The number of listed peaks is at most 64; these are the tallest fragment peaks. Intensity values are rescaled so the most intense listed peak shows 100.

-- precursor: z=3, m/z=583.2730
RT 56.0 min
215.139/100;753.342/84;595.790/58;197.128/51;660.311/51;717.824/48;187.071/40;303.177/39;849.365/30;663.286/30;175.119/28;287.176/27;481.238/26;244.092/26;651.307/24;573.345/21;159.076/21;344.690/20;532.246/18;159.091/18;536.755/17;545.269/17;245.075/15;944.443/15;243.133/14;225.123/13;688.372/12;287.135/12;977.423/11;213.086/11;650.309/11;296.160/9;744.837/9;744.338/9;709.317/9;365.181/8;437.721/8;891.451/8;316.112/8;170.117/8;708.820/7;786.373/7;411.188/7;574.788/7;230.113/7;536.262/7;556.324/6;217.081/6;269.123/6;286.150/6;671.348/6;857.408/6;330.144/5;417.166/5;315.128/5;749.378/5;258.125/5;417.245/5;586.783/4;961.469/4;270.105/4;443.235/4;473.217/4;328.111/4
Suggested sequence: EIADETQSADDLRER, probability 0.99
Modifications: none | Molecular formula: C69H114N22O31 | Theoretical neutral mass: 1746.8020 Da | Mass error: -2.8 ppm | Explained intensity: 67% | Source protein: DNA-directed RNA polymerase subunit omega (rpoZ, Q5LNK0) | Observed mass: 1746.797 Da
Fragment assignments: a2 (215.139), y13^2 (753.342), y10^2 (595.790), y11^2 (660.311), y12^2 (717.824), y1 (175.119), y4^2 (287.176), y8^2 (481.238), y11-H2O^2 (651.307), y4 (573.345), internal SA (159.076), y5^2 (344.690), y9-NH3^2 (536.755), y9^2 (545.269), internal DE (245.075), y8-NH3 (944.443), b2 (243.133), b2-H2O (225.123), y5 (688.372), y2-NH3 (287.135), b3-H2O (296.160), y13-NH3^2 (744.837), y13-H2O^2 (744.338), y12-NH3^2 (709.317), y7^2 (437.721), internal ADE (316.112), y12-H2O^2 (708.820), y6-NH3 (786.373), b4-H2O (411.188), internal TQ (230.113), y9-H2O^2 (536.262), y4-NH3 (556.324), internal DE-CO (217.081), y2-H2O (286.150), y5-NH3 (671.348), y7-NH3 (857.408), y10-H2O^2 (586.783), y8 (961.469), y3-NH3 (443.235)
Apparently also in the isolation window: GEGAWMNDQR (2+, m/z 582.25): b2 (187.071), b3 (244.092), y2 (303.177), b4 (315.128), y4 (532.246), y5 (663.286), y6 (849.365), y8 (977.423)

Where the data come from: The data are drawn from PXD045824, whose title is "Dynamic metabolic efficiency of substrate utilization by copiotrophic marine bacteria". The study covers Alteromonas macleodii and Ruegeria pomeroyi DSS-3. Experimental condition: strain: DSS-3; material: cells; medium: acetate. Digest: trypsin. Data were collected on Orbitrap Fusion.